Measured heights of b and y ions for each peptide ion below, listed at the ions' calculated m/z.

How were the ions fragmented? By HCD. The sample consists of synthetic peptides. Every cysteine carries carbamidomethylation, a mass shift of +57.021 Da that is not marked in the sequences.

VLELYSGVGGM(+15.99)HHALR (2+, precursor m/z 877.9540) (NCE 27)
* 175.119  320 y1
* 213.160  540 b2
* 288.203  160 y2
* 342.202  900 b3
* 359.240  350 y3
* 455.286  450 b4
* 496.299  400 y4
* 525.767  90 y10^2+
* 569.283  210 y11^2+
* 618.350  150 b5
* 633.358  280 y5
* 650.814  190 y12^2+
* 707.356  360 y13^2+
* 762.403  180 b7
* 771.878  400 y14^2+
* 828.420  160 y15^2+
* 837.415  410 y7
* 861.472  80 b8
* 894.436  1000 y8
* 993.505  230 y9
* 1050.526  610 y10
* 1137.558  890 y11
* 1259.609  100 b12
* 1300.621  510 y12
* 1396.668  140 b13
* 1413.706  100 y13
* 1580.789  60 b15

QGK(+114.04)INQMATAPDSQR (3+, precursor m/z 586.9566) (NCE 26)
* 175.119  10 y1
* 186.087  10 b2
* 301.648  250 y5^2+
* 328.180  20 b5^2+
* 337.167  50 y6^2+
* 387.691  20 y7^2+
* 390.210  100 y3
* 392.209  60 b6^2+
* 428.225  40 b3
* 457.729  50 b7^2+
* 493.248  70 b8^2+
* 505.237  30 y4
* 541.309  30 b4
* 543.772  40 b9^2+
* 552.759  20 y10^2+
* 579.290  20 b10^2+
* 602.289  1000 y5
* 655.352  30 b5
* 673.326  230 y6
* 774.374  510 y7
* 783.411  50 b6
* 787.391  20 y13^2+
* 792.875  10 b14^2+
* 845.411  350 y8
* 914.451  20 b7
* 976.452  60 y9
* 985.488  20 b8
* 1157.573  10 b10

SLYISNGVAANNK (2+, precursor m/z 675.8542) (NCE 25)
* 147.113  10 y1
* 201.123  230 b2
* 261.156  40 y2
* 364.187  620 b3
* 375.199  90 y3
* 446.236  100 y4
* 477.271  110 b4
* 494.265  30 y10^2+
* 517.273  260 y5
* 564.303  40 b5
* 575.796  320 y11^2+
* 616.341  50 y6
* 632.338  10 y12^2+
* 673.363  210 y7
* 735.367  10 b7
* 787.406  240 y8
* 834.436  30 b8
* 874.438  1000 y9
* 976.510  10 b10
* 987.522  420 y10
* 1150.585  280 y11

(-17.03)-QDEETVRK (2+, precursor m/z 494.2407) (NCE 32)
* 147.113  190 y1
* 227.066  290 b2
* 252.169  60 y4^2+
* 303.214  330 y2
* 316.690  170 y5^2+
* 356.109  290 b3
* 381.211  380 y6^2+
* 402.282  370 y3
* 438.725  100 y7^2+
* 485.151  80 b4
* 503.330  1000 y4
* 586.199  80 b5
* 632.373  520 y5
* 761.415  80 y6
* 841.369  150 b7

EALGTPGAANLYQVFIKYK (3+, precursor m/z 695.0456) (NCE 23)
* 147.113  50 y1
* 201.087  170 b2
* 310.176  60 y2
* 314.171  60 b3
* 371.193  30 b4
* 472.240  80 b5
* 569.293  30 b6
* 658.374  20 y10^2+
* 768.389  40 b9
* 806.448  1000 y14^2+
* 856.972  120 y15^2+
* 885.483  220 y16^2+
* 942.025  120 y17^2+
* 1315.741  20 y10

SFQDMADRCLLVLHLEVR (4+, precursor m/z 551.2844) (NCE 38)
* 175.119  280 y1
* 235.108  200 b2
* 274.187  670 y2
* 327.190  630 y5^2+
* 363.166  20 b3
* 383.732  140 y6^2+
* 403.230  250 y3
* 433.266  60 y7^2+
* 469.947  30 y11^3+
* 478.193  20 b4
* 516.314  850 y4
* 531.968  30 y13^3+
* 575.648  30 y14^3+
* 613.990  50 y15^3+
* 653.373  1000 y5
* 656.677  20 y16^3+
* 704.416  90 y11^2+
* 761.930  60 y12^2+
* 766.457  690 y6
* 797.448  130 y13^2+
* 862.969  140 y14^2+
* 865.525  340 y7
* 920.482  140 y15^2+
* 978.609  100 y8

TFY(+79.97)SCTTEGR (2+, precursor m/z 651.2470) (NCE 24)
* 175.119  20 y1
* 232.140  100 y2
* 249.123  350 b2
* 361.183  60 y3
* 462.231  90 y4
* 492.153  260 b3
* 527.189  20 y8^2+
* 563.278  110 y5
* 579.185  40 b4
* 600.723  260 y9^2+
* 723.309  120 y6
* 739.216  20 b5
* 810.341  400 y7
* 1053.371  1000 y8

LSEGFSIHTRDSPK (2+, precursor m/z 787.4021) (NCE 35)
* 147.113  60 y1
* 201.123  240 b2
* 244.166  550 y2
* 331.198  320 y3
* 387.187  50 b4
* 420.720  50 y7^2+
* 520.778  160 y9^2+
* 594.312  50 y10^2+
* 602.326  150 y5
* 622.823  350 y11^2+
* 687.344  200 y12^2+
* 703.373  450 y6
* 730.860  310 y13^2+
* 840.432  1000 y7
* 953.516  320 y8
* 1040.548  840 y9
* 1187.617  180 y10
* 1243.607  210 b11
* 1244.638  390 y11
* 1373.681  140 y12

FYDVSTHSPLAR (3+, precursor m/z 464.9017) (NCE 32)
* 175.119  280 y1
* 311.139  60 b2
* 340.696  360 y6^2+
* 391.219  240 y7^2+
* 426.166  90 b3
* 434.735  400 y8^2+
* 456.293  840 y4
* 484.270  340 y9^2+
* 541.783  540 y10^2+
* 543.325  1000 y5
* 623.315  250 y11^2+
* 680.384  600 y6
* 781.432  260 y7
* 868.464  570 y8

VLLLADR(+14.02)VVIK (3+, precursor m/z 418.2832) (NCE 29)
* 147.113  310 y1
* 213.160  320 b2
* 260.197  180 y2
* 326.244  30 b3
* 407.761  170 y7^2+
* 464.303  450 y8^2+
* 520.845  1000 y9^2+
* 577.387  330 y10^2+
* 628.450  60 y5
* 743.477  50 y6
* 814.515  380 y7
* 894.577  310 b8
* 927.599  250 y8